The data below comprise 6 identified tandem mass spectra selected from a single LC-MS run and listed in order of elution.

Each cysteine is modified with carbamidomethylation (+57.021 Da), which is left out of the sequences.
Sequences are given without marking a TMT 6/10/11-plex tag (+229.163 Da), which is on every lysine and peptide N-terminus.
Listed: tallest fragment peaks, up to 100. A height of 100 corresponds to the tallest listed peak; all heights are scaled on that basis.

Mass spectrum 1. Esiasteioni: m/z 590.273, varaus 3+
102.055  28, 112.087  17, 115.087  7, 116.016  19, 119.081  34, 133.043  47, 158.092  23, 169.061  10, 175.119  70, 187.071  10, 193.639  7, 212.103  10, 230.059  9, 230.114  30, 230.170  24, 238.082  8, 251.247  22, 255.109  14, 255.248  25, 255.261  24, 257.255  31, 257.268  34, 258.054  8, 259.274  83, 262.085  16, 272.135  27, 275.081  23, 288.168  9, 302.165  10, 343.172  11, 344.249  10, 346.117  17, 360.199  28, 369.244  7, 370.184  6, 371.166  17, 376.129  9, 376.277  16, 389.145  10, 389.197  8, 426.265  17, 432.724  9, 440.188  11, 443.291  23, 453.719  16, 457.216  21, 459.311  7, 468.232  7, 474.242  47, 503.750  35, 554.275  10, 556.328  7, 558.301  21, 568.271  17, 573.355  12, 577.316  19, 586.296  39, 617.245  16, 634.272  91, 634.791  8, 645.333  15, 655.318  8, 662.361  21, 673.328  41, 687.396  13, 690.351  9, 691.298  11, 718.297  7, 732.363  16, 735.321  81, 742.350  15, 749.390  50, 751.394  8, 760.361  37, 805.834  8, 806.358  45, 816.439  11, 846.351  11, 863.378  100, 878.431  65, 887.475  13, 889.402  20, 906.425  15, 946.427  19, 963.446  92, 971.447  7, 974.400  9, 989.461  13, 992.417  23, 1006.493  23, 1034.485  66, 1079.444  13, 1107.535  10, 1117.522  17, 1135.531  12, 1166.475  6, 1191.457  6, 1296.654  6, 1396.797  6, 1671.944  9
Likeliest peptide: RGCSSEGATCNANR
Estimated probability: 99%
Molecular formula: C63[13C]4H114N25[15N]O26S2
Theoretical neutral mass: 1767.7944 Da
Backbone bonds with an ion: 12 of 13
Protein match: Uncharacterized protein (MGAL_10B001023, A0A8B6GTF1)
Fragment assignments:
102.055	immonium E
112.087	immonium R-17
133.043	immonium C(cam)
158.092	y1-17
169.061	int. EG-18
175.119	y1
187.071	int. EG
193.639	b1^2+
212.103	int. GAT-18
230.114	int. GAT
230.170	cleaved tag
262.085	int. TC
272.135	y2-17
275.081	int. CN
302.165	b3^2+
343.172	y3-17
346.117	int. CNA
360.199	y3
376.129	int. TCN
389.197	b5^2+
426.265	b2-17
443.291	b2
453.719	b6^2+
457.216	y4-17
474.242	y4
568.271	b9^2+
586.296	b3-17
617.245	y5-17
634.272	y5
662.361	a4
673.328	b4-17
690.351	b4
718.297	y6-17
735.321	y6
760.361	b5-17
806.358	y7
846.351	y8-17
863.378	y8
878.431	a6
889.402	b6-17
906.425	b6
946.427	b7-17
963.446	b7
974.400	y9-18
992.417	y9
1006.493	a8
1034.485	b8
1079.444	y10
1107.535	a9
1117.522	b9-18
1135.531	b9
1166.475	y11

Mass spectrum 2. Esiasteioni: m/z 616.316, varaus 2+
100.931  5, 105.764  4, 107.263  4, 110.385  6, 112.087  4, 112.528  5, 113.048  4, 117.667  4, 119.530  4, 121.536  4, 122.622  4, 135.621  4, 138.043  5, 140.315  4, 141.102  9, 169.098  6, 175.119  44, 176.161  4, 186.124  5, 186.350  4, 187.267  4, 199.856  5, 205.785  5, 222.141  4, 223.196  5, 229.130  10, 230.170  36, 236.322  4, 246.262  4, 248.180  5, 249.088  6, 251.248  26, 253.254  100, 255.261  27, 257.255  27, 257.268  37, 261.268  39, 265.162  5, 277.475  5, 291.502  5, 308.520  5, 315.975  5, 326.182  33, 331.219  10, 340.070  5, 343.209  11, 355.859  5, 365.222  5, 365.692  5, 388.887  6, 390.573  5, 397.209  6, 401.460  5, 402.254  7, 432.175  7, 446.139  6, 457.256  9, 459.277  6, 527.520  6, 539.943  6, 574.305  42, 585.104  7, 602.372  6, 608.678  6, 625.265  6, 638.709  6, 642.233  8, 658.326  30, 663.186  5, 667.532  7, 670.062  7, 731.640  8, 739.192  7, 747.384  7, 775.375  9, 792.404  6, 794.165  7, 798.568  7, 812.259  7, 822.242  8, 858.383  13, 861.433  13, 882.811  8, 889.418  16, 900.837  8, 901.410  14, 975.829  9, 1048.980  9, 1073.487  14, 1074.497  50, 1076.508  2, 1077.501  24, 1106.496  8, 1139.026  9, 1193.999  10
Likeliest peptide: TAGDNSNPAR
Estimated probability: 99%
Molecular formula: C46[13C]4H83N16[15N]O19
Theoretical neutral mass: 1230.6156 Da
Backbone bonds with an ion: 7 of 9
Protein match: Baculoviral IAP repeat-containing protein 6 (Apollon) (MGAL_10B015988, A0A8B6D565)
Fragment assignments:
112.087	immonium R-17
175.119	y1
229.130	y2-17
230.170	cleaved tag
326.182	y3-17
331.219	b1
343.209	y3
402.254	b2
457.256	y4
459.277	b3
574.305	b4
658.326	y6
747.384	a6
775.375	b6
889.418	b7
901.410	y9

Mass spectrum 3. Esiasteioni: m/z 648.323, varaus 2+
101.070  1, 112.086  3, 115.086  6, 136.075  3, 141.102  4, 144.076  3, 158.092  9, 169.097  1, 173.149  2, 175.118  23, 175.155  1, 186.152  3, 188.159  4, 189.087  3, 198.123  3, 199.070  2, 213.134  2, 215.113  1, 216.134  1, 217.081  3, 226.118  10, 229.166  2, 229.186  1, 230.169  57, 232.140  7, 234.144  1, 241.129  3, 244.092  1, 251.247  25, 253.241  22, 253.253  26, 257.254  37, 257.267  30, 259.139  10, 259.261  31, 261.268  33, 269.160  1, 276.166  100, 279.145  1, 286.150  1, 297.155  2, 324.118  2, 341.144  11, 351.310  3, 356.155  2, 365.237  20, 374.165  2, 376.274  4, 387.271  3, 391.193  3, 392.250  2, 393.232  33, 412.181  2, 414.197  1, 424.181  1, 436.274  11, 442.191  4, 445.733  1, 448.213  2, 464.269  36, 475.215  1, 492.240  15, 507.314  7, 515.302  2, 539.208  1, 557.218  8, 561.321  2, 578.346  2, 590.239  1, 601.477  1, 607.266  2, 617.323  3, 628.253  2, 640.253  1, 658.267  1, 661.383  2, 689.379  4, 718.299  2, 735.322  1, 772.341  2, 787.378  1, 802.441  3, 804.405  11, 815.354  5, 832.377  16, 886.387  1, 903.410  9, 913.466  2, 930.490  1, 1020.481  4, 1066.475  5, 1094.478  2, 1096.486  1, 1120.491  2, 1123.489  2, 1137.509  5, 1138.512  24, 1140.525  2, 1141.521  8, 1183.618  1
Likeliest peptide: YAPQDTDTR
Estimated probability: 99%
Molecular formula: C52[13C]4H87N14[15N]O20
Theoretical neutral mass: 1294.6356 Da
Backbone bonds with an ion: 8 of 8
Protein match: Uncharacterized protein (MGAL_10B080397, A0A8B6DT43)
Fragment assignments:
101.070	immonium Q
112.086	immonium R-17
136.075	immonium Y
141.102	int. AP-28
158.092	y1-17
169.097	int. AP
175.118	y1
189.087	int. DT-28
198.123	int. PQ-28
199.070	int. DT-18
217.081	int. DT
226.118	int. PQ
230.169	cleaved tag
244.092	int. QD
259.139	y2-17
276.166	y2
297.155	int. APQ
341.144	int. PQD
365.237	a1
374.165	y3-17
391.193	y3
393.232	b1
412.181	int. APQD
436.274	a2
442.191	int. PQDT
464.269	b2
475.215	y4-17
492.240	y4
557.218	int. PQDTD
561.321	b3
590.239	y5-17
607.266	y5
658.267	int. PQDTDT
661.383	a4
689.379	b4
718.299	y6-17
735.322	y6
787.378	b5-17
804.405	b5
815.354	y7-17
832.377	y7
886.387	y8-17
903.410	y8
1020.481	b7

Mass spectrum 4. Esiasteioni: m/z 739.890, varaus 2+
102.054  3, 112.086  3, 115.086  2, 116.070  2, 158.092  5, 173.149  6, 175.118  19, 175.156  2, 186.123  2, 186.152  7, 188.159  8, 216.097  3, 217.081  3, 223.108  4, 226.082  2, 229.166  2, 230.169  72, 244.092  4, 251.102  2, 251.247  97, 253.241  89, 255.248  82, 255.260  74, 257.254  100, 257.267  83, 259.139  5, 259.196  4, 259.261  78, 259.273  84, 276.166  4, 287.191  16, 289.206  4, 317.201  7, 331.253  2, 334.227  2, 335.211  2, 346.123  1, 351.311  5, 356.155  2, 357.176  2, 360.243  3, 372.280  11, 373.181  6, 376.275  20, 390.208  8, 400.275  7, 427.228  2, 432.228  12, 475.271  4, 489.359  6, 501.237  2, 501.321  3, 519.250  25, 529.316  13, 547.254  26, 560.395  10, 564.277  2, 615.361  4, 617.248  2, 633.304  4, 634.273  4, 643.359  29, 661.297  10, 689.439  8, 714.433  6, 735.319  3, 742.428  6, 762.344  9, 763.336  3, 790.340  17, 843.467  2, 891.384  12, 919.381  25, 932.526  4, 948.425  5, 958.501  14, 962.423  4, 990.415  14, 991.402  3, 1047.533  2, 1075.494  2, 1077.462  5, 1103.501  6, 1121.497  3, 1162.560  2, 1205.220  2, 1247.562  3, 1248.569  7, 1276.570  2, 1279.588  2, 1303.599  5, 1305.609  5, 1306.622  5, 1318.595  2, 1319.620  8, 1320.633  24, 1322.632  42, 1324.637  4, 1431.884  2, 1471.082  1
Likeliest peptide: SDDNEEALK
Estimated probability: 90%
Molecular formula: C56[13C]8H105N13[15N]2O24
Theoretical neutral mass: 1477.7666 Da
Backbone bonds with an ion: 8 of 8
Protein match: Adenylate kinase (MGAL_10B014075, A0A8B6GKD6)
Fragment assignments:
102.054	immonium E
230.169	cleaved tag
289.206	a1
317.201	b1
376.275	y1
432.228	b2
489.359	y2
547.254	b3
560.395	y3
633.304	a4
661.297	b4
689.439	y4
762.344	a5
790.340	b5
891.384	a6
919.381	b6
932.526	y6
962.423	a7
990.415	b7
1103.501	b8

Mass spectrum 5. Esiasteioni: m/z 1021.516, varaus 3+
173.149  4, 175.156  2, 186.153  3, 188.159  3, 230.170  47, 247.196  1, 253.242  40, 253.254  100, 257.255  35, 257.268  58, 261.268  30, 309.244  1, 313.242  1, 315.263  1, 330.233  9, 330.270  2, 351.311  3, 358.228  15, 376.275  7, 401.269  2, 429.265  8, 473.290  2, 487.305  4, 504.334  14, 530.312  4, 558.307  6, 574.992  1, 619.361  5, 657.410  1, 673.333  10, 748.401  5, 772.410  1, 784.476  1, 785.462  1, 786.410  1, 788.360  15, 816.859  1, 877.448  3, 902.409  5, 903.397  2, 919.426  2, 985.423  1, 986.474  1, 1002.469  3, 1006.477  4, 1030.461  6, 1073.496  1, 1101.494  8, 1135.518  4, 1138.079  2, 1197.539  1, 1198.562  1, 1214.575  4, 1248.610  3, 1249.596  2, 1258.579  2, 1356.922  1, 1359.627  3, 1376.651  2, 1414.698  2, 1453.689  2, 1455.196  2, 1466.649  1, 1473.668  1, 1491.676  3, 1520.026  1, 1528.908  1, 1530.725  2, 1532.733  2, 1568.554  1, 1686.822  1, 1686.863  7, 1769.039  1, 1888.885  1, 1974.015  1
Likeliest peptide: QAEDDNQALKDQLEEEEDQK
Estimated probability: 99%
Molecular formula: C119[13C]12H211N30[15N]3O50
Theoretical neutral mass: 3061.5296 Da
Backbone bonds with an ion: 19 of 19
Protein match: Myosin heavy chain (MGAL_10B062845, A0A8B6EPW8)
Fragment assignments:
230.170	cleaved tag
330.233	a1
358.228	b1
376.275	y1
401.269	a2
429.265	b2
487.305	y2-17
504.334	y2
530.312	a3
558.307	b3
619.361	y3
657.410	int. ALKD
673.333	b4
748.401	y4
786.410	b10^2+
788.360	b5
877.448	y5
902.409	b6
1002.469	a7
1006.477	y6
1030.461	b7
1073.496	a8
1101.494	b8
1135.518	y7
1138.079	y15^2+
1197.539	b9-17
1214.575	b9
1248.610	y8
1359.627	y9-17
1376.651	y9
1473.668	y10-18
1491.676	y10
1686.863	b11

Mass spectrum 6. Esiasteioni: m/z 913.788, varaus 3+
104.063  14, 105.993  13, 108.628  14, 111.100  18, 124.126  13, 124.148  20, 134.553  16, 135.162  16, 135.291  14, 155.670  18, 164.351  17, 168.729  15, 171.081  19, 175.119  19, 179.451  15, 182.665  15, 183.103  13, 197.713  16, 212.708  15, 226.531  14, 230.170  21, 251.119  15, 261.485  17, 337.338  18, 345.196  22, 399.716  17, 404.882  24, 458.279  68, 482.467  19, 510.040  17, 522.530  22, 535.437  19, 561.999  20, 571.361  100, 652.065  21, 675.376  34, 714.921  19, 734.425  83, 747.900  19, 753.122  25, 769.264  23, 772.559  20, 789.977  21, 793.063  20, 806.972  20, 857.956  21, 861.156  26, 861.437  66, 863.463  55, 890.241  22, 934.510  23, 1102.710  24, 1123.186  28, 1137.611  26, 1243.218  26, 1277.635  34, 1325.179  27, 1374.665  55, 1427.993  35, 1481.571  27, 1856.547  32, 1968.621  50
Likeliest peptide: DLIYEASEQSPSTEVADASTLQR
Estimated probability: 99%
Molecular formula: C113[13C]4H188N29[15N]O45
Theoretical neutral mass: 2738.3449 Da
Backbone bonds with an ion: 11 of 22
Protein match: Xenotropic and polytropic retrovirus receptor 1 (MGAL_10B028413, A0A8B6C1V6)
Fragment assignments:
175.119	y1
230.170	cleaved tag
345.196	b1
458.279	b2
571.361	b3
675.376	y6
734.425	b4
861.437	y8
863.463	b5
934.510	b6
1277.635	y12
1374.665	y13

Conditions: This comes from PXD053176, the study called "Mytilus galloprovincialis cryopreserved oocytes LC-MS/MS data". The sample was obtained from Mytilus galloprovincialis. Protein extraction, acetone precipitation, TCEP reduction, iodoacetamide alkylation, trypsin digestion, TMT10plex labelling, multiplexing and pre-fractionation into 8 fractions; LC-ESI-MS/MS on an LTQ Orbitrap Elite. The sample: material: oocytes; multiplexed conditions: seawater control, DMSO 1.5 M, ethylene glycol 1.5 M, each cryoprotectant with flash freezing or monitored slow freezing; fraction: 1. The peptides result from digestion with trypsin. Recorded on LTQ Orbitrap Elite.